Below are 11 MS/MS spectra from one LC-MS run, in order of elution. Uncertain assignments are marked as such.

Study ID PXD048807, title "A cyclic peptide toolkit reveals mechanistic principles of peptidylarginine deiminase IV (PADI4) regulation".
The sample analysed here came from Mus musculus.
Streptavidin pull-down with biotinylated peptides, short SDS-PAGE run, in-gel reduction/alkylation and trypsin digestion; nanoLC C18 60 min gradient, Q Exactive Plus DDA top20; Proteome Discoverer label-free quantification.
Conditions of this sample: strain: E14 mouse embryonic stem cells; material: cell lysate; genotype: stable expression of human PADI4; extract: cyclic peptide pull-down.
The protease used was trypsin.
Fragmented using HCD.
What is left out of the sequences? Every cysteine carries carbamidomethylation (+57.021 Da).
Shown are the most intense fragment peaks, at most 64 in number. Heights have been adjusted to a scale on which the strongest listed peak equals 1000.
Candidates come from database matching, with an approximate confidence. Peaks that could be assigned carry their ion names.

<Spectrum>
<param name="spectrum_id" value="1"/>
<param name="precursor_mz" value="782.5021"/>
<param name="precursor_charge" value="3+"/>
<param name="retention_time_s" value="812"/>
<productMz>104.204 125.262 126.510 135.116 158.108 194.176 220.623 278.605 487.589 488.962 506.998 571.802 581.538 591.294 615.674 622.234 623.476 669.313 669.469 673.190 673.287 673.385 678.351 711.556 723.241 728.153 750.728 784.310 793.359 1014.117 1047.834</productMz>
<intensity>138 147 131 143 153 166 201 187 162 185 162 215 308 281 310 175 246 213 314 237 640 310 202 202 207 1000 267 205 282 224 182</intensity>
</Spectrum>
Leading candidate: no peptide assigned

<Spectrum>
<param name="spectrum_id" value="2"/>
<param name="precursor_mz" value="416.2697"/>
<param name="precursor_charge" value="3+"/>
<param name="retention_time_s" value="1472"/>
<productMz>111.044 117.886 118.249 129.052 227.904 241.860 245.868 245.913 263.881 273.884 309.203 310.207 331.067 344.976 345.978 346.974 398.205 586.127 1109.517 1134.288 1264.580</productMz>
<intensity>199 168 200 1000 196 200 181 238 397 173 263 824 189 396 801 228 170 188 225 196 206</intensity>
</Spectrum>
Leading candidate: unidentified

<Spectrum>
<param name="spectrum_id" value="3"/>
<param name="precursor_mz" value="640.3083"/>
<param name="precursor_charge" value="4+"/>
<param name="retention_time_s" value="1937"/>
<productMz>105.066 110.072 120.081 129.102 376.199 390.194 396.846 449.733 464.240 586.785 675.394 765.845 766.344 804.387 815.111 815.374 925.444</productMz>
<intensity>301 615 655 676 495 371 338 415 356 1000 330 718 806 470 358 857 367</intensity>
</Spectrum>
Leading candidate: no peptide assigned

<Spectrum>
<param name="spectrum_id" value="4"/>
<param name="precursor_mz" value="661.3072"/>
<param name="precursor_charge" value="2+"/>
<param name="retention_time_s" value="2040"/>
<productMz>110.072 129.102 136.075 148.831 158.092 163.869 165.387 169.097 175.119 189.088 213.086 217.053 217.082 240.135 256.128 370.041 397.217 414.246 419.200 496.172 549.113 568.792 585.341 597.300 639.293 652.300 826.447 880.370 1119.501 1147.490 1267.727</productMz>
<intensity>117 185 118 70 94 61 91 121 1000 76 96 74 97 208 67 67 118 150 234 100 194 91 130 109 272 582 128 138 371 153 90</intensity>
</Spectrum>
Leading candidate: unidentified

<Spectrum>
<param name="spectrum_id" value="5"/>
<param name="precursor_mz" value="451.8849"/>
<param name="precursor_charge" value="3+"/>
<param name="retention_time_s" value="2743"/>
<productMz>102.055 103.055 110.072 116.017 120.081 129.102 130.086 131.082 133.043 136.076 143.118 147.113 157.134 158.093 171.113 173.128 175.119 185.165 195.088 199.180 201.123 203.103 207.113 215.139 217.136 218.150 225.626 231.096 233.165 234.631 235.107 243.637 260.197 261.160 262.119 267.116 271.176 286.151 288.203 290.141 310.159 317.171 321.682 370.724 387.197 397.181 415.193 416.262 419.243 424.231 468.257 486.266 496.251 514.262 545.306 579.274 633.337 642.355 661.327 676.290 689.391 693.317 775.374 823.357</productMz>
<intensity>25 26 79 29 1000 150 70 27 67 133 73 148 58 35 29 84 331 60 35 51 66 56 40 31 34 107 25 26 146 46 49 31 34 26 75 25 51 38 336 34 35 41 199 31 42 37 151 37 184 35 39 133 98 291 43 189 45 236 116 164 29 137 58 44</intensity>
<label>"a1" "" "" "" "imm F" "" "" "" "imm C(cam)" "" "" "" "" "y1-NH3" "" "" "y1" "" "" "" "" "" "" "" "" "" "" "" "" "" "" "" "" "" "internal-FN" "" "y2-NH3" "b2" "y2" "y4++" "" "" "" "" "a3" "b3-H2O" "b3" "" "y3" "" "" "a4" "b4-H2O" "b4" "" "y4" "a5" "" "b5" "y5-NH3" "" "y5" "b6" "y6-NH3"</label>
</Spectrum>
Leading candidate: EREVFNCMLR, secure
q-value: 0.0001

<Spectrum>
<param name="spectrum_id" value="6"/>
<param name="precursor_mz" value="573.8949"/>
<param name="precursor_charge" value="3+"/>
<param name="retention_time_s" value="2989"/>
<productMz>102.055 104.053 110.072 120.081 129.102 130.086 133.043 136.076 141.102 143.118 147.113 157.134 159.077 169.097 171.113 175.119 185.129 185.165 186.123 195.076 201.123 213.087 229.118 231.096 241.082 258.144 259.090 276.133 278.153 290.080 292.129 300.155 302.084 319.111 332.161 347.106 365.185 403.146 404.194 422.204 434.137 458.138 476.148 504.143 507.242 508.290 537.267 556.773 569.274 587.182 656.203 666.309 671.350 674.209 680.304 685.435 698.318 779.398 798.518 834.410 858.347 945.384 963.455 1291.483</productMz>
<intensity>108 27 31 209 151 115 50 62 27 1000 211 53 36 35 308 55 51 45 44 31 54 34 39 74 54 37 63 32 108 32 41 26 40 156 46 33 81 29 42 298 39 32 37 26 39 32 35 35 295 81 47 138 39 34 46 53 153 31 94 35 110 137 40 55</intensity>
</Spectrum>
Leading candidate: no peptide assigned

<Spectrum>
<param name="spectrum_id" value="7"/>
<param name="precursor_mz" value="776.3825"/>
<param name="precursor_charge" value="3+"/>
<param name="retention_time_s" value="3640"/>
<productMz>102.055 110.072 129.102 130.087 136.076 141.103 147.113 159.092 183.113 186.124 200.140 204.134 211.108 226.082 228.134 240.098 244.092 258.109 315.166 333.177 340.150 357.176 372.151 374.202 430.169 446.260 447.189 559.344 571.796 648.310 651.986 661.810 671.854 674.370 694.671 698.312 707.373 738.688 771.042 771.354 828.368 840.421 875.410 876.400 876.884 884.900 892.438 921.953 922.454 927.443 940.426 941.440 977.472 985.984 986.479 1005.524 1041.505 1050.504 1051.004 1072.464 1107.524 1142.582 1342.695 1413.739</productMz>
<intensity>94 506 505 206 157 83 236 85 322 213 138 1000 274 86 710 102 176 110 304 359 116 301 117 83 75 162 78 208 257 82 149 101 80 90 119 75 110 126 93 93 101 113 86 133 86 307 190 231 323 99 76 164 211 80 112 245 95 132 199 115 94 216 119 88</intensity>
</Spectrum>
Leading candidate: unidentified

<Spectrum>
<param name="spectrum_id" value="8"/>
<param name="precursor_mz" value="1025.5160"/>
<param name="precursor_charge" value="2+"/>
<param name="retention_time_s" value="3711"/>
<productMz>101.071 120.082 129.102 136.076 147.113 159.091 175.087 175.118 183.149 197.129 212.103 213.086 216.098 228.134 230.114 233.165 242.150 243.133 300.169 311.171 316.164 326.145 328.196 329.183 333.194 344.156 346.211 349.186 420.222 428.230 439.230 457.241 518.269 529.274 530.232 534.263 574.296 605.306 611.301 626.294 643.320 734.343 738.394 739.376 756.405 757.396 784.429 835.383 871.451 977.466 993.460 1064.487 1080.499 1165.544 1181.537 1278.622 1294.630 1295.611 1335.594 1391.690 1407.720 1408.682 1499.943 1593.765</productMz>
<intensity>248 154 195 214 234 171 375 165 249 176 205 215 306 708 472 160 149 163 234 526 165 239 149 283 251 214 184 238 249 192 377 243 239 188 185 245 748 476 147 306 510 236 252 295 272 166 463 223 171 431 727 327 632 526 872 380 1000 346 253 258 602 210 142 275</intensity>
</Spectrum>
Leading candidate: none found

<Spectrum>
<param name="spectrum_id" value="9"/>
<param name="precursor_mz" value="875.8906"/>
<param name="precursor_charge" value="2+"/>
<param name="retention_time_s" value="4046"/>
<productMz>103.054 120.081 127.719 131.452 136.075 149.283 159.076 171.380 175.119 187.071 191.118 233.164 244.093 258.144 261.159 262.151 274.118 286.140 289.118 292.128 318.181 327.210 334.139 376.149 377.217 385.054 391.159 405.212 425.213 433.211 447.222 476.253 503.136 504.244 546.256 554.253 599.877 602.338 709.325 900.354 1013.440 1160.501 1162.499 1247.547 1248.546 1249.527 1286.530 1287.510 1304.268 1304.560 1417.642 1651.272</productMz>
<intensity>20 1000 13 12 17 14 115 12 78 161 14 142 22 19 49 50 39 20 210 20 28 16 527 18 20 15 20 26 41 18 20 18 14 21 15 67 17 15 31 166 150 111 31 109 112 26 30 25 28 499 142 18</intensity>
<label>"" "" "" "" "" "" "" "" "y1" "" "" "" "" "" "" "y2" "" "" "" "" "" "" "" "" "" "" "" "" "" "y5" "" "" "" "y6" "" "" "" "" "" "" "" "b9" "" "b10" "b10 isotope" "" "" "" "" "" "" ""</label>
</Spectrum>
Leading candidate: RLEEADWEMSAGGGSR, uncertain

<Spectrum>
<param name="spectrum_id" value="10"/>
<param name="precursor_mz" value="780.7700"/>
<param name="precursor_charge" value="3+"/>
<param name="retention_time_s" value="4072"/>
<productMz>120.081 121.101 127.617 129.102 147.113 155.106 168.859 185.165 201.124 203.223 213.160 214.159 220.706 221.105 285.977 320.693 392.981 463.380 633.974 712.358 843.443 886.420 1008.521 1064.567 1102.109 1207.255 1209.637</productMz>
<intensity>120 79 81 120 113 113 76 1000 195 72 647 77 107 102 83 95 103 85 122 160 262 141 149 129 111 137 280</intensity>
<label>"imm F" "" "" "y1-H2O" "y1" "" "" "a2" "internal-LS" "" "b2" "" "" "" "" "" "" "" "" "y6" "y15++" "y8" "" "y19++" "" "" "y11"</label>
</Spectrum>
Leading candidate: IVLSLEPLEHPLISSPSFFSK, probable
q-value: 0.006

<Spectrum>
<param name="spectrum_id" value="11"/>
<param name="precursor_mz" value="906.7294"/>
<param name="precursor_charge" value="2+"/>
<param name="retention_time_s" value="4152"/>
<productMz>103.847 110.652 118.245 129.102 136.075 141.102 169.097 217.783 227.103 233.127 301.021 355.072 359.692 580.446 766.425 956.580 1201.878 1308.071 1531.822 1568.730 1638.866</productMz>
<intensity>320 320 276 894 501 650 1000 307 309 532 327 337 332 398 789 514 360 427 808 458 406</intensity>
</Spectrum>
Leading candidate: no reliable match